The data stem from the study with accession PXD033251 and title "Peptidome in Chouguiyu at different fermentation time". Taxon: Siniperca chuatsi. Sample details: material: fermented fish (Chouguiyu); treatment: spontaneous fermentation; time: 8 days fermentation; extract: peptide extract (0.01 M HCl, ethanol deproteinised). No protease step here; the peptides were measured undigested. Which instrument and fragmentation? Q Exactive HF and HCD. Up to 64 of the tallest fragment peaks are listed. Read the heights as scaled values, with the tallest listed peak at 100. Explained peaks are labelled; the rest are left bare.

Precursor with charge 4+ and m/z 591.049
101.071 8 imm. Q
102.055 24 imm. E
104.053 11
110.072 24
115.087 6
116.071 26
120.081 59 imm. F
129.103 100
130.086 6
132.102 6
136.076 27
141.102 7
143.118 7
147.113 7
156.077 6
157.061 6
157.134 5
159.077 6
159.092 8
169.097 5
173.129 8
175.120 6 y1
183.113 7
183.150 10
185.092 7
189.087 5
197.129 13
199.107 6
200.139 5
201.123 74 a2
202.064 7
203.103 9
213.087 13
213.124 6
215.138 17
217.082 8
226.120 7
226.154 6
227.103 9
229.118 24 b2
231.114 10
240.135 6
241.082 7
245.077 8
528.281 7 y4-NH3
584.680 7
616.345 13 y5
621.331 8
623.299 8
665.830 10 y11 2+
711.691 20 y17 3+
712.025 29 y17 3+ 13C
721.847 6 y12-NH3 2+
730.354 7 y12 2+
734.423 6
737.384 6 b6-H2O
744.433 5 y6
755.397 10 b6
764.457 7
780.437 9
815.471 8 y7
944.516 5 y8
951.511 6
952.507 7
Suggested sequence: DLLREQFEEEQEAKAELQR
Reliability: 0.99
PTMs: none
Matched intensity: 39%
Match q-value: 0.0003
Neutral mass: 2360.167 Da
Order taken from the database: D1-L2, L3-Q6, E9-Q11, A15-Q18